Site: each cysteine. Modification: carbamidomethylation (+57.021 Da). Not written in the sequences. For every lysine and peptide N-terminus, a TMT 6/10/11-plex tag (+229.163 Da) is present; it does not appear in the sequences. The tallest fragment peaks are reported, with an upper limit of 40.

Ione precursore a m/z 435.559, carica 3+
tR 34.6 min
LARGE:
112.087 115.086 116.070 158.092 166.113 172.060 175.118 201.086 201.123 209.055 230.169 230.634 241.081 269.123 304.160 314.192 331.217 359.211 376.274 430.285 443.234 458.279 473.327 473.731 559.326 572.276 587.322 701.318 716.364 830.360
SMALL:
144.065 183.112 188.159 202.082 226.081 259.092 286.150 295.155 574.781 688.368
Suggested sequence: EVEEEERR
Confidence: almost certain
Modified residues: only the fixed ones
Formula: C50[13C]4H90N15[15N]O21
Calculated mass: 1303.6571 Da
Backbone bonds with an ion: 7 of 7
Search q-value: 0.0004
Observed mass: 1303.655 Da
Ion assignments: 112.087: imm R-17, 158.092: y1-17, 166.113: y2^2, 175.118: y1, 230.169: intact tag, 230.634: y3^2, 241.081: int. EE-18, 259.092: int. EE, 286.150: y4-18^2, 295.155: y4^2, 314.192: y2-17, 331.217: y2, 359.211: b1, 430.285: a2, 443.234: y3-17, 458.279: b2, 473.731: y7^2, 559.326: a3, 572.276: y4-17, 587.322: b3, 688.368: a4, 701.318: y5-17, 716.364: b4, 830.360: y6-17

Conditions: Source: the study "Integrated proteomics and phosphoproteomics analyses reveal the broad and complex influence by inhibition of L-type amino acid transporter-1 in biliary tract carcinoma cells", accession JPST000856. organism=Homo sapiens. Experimental condition: strain: KKU-100; material: biliary tract cancer cells; extract: whole proteome. The peptides result from digestion with trypsin. Spectrometer: Q Exactive.